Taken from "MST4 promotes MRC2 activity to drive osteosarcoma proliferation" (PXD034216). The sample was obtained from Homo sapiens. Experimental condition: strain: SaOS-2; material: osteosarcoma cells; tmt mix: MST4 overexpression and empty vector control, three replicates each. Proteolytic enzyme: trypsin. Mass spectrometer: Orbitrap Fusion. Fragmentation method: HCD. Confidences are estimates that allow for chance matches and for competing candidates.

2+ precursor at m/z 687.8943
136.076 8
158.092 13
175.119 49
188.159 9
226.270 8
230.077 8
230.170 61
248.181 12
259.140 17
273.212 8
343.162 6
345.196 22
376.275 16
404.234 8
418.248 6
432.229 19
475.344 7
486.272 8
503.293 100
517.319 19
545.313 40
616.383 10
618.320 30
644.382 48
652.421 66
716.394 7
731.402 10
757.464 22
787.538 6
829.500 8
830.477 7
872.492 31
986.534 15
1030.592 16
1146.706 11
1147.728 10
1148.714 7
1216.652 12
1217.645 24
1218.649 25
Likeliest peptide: (tmt)-DSLVLN(deam)NITR
Match probability: 0.99
Formula: C56[13C]4H104N15[15N]O20 | Theoretical neutral mass: 1373.7717 Da | Error: +1.7 ppm | Bonds covered: 8 of 9 | Protein: Ribosomal RNA processing protein 1 homolog A (RRP1, P56182) | Precursor neutral mass: 1373.774 Da
Ion assignments: 158.092 y1-NH3, 175.119 y1, 230.077 internal N(deam)N, 230.170 tag ion, 259.140 y2-NH3, 343.162 internal LN(deam)N, 345.196 b1, 404.234 a2, 432.229 b2, 503.293 y4, 517.319 a3, 545.313 b3, 616.383 a4, 618.320 y5, 644.382 b4, 731.402 y6, 757.464 b5, 830.477 y7, 872.492 b6, 986.534 b7, 1030.592 y9